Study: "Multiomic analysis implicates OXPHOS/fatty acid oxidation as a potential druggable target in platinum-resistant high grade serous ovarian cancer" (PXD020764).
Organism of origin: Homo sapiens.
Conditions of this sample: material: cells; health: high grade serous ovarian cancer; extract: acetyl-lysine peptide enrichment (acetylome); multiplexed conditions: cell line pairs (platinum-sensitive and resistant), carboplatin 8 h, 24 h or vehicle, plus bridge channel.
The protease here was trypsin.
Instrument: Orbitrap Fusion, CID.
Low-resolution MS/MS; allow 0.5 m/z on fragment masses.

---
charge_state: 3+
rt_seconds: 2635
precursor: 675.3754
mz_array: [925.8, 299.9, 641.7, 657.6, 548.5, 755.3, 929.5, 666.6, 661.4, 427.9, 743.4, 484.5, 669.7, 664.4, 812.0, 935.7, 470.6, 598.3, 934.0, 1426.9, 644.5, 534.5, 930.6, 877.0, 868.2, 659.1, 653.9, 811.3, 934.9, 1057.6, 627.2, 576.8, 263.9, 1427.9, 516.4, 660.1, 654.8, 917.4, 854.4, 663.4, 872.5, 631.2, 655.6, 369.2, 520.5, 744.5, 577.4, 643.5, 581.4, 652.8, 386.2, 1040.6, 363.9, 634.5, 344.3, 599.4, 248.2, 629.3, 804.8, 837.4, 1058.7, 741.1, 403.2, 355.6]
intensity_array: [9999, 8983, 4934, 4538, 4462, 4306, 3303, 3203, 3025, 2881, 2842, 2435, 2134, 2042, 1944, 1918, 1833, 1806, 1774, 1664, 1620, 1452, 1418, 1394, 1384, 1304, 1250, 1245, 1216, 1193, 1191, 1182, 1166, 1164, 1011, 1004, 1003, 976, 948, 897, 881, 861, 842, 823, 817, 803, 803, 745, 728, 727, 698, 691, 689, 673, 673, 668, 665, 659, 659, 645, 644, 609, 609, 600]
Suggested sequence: [+229.1629]-RPDQQLQGEGK[+42.0106]IIDR
Estimated confidence: 0.99
Other contenders: none found
Calculated mass: 2023.1013 Da | Cleavages seen: 11 of 14 | Taxon: Homo sapiens
Fragment annotation: 299.9 = b3(2+), 363.9 = b4(2+), 403.2 = y3, 484.5 = b6(2+), 516.4 = y4, 548.5 = b7(2+), 576.8 = b8(2+) or y10-H2O(2+), 581.4 = b3-NH3, 598.3 = b3, 599.4 = b3 M+1, 641.7 = b9(2+), 743.4 = y6, 744.5 = y6 M+1, 755.3 = b11(2+), 837.4 = b5-NH3, 854.4 = b5, 868.2 = b13(2+), 872.5 = y7, 925.8 = b14(2+), 929.5 = y8, 930.6 = y8 M+1, 1040.6 = y9-NH3, 1057.6 = y9, 1058.7 = y9 M+1, 1426.9 = y12, 1427.9 = y12 M+1